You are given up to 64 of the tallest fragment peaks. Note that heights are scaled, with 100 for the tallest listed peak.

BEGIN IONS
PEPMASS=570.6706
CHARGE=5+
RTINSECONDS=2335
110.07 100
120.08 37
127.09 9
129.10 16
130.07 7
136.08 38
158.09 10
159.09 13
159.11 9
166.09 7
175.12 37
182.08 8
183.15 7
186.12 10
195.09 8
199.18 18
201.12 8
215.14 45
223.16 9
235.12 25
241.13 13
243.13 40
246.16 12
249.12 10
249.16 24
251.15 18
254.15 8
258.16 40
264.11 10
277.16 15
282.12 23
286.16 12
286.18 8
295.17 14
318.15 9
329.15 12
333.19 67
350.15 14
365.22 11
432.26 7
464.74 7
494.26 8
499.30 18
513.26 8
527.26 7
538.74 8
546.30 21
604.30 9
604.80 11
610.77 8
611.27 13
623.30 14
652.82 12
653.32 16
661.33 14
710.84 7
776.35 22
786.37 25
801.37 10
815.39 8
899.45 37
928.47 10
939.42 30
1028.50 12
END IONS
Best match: DPHLEQLSHTFNPLSGHYDDGGVSAR
Reliability: 90%
Other possibilities: none in contention
Theoretical neutral mass: 2848.3165 Da
Precursor error: +0.0 ppm
Explained intensity: 49%
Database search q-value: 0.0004
Protein's organism: Scylla paramamosain
Measured neutral mass: 2848.317 Da
Assigned peaks: y1 = 175.12, y2 = 246.16, y3 = 333.19, y4 = 432.26, y6 = 546.30, y7 = 661.33, y8 = 776.35, y9 = 939.42, y10^2 = 538.74, y12^2 = 610.77, b3 = 350.15, y1-17 = 158.09, b18-18^2 = 1028.50, internal-GH = 195.09, internal-LS = 201.12, internal-HL-28 = 223.16, internal-PH = 235.12, internal-TF = 249.12, internal-HL = 251.15, internal-SGH-18 = 264.11, internal-SGH = 282.12, immonium H = 110.07, immonium F = 120.08, immonium Y = 136.08
Probable second peptide in the scan: LELYEEFAK [z=2] - b2 = 243.13, y3 = 365.22, y4 = 494.26, y5 = 623.30, y6 = 786.37, y7 = 899.45

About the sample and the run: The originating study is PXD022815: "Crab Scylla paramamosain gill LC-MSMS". Source species: Scylla paramamosain. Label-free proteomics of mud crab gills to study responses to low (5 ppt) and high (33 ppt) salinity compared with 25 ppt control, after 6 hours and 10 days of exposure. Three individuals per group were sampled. Proteolysis: trypsin. Fragmentation by HCD; spectra measured on Orbitrap Fusion Lumos.